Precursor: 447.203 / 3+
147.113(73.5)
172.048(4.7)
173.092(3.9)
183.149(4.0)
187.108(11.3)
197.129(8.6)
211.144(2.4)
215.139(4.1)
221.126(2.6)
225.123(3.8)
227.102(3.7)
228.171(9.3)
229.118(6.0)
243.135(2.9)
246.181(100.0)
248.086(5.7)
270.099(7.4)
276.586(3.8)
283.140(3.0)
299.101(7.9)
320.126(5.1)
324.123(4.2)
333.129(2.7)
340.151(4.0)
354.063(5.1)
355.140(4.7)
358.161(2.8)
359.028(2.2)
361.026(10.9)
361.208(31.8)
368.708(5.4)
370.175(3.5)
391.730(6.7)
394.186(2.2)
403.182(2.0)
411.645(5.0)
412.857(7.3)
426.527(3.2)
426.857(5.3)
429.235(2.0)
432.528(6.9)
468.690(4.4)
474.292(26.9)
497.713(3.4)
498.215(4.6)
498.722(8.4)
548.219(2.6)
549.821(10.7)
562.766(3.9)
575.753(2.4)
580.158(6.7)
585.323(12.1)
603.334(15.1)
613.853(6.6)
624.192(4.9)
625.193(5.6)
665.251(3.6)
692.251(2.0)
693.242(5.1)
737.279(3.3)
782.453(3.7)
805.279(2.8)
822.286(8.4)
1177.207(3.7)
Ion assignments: y(2) at 246.18 | y(1) at 147.11 | y(3) at 361.21 | y(4) at 474.29 | y(5) at 603.33 | y(5)-H2O at 585.32 | y(2)-H2O at 228.17 | ID internal at 229.12 | y(8)++ at 498.22 | LE-CO internal at 215.14 | EID-H2O internal at 340.15 | b(3)++ at 173.09 | LE-H2O internal at 225.12 | LE internal at 243.14 | EID internal at 358.16
Peptide call: DTKPELEIDVK and an iron(III) ion in place of three protons (+52.911 Da), position not fixed by the fragments
Confidence: fairly high, 90%
Organism: Homo sapiens; Neutral mass: 1338.587 Da

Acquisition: The sample was prepared from Homo sapiens. Crosslinking mass spectrometry of purified recombinant human MRE11-RAD50-NBS1 (MRN) complex bound to DNA in the presence of ATM, to support cryo-EM structural models of DNA end sensing. One crosslinked gel sample was injected twice with two stepped collision energy settings. The sample: material: purified recombinant MRN complex with ATM and DNA; strain: Expi293F (expression host); treatment: BS3 crosslinking with 80 bp dsDNA, ATP and ATM; extract: in-gel trypsin digest. Digested with trypsin. The spectra were recorded on Orbitrap Exploris 480. Note that fragments of known charge are reported as if singly charged.